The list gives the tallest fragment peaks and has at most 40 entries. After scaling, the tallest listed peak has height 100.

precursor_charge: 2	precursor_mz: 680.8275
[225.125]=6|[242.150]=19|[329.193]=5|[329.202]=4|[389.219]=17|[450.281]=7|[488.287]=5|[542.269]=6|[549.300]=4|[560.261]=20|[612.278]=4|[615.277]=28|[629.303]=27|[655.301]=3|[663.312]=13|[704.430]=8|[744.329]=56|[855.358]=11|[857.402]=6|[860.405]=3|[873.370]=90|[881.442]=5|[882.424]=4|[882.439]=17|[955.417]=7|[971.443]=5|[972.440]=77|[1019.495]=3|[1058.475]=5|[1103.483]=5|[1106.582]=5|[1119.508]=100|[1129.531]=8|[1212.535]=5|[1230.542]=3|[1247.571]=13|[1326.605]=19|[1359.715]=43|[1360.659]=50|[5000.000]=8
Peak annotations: 542.269 = y4, 629.303 = y5, 744.329 = y6, 873.370 = y7, 972.440 = y8, 1119.508 = y9, 560.261 = y9++, 1247.571 = y10, 242.150 = b2, 389.219 = b3, 488.287 = b4, 612.278 = y5-NH3, 855.358 = y7-H2O, 955.417 = y8-NH3, 1230.542 = y10-NH3, 615.277 = y10-H2O++, 225.125 = b2-NH3, 1360.659 = prec
Rank 1: LQFVEDSTHER
Match confidence: 99%
PTMs: none
Precursor error: -1.1 ppm
Intensity explained: 74%
Cleavages seen: 7 of 10
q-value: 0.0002
Observed mass: 1359.640 Da

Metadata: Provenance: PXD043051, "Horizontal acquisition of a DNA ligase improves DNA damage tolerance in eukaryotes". The analysed material came from Adineta vaga. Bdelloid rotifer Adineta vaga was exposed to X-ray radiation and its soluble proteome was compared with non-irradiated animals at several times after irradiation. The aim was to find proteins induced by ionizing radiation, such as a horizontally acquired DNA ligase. Experimental condition: material: whole animal soluble protein extract. Peptides were produced with trypsin as the protease. The mass spectrometer was timsTOF Pro.